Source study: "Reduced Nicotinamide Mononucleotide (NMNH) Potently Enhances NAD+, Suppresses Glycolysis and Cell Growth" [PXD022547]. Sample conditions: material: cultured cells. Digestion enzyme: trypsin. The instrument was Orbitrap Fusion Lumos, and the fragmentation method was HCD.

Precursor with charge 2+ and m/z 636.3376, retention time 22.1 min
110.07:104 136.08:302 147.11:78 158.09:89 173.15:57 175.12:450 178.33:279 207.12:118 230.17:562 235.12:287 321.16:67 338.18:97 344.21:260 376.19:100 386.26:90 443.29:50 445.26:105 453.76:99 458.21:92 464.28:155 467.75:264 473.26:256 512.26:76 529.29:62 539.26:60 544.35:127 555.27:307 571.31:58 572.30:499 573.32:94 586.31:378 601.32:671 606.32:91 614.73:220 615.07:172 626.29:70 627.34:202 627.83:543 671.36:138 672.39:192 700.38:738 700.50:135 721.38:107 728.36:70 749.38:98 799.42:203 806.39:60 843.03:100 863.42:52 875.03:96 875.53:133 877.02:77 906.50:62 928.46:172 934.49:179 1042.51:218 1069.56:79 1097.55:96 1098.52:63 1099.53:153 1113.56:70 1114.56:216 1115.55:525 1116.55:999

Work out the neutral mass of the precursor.
1270.661 Da, calculated as (m/z − 1.00728) × 2.

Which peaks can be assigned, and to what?
immonium H 110.07, immonium Y 136.08, y1-NH3 158.09, y1 175.12, int PH-CO 207.12, cleaved tag 230.17, int PH 235.12, y2-NH3 321.16, y2 338.18, b1 344.21, a2 445.26, y3-NH3 458.21, b6^2 467.75, b2 473.26, y4-NH3 555.27, a3 573.32, b3 601.32, precursor-H2O^2 627.34, precursor-NH3^2 627.83, y5 671.36, a4 672.39, b4 700.38, y6 799.42, a6 906.50, y7 928.46, b6 934.49, a7 1069.56, b7 1097.55

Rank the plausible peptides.
1. [+229.1629]-NEQVPHYR - very strong, 99%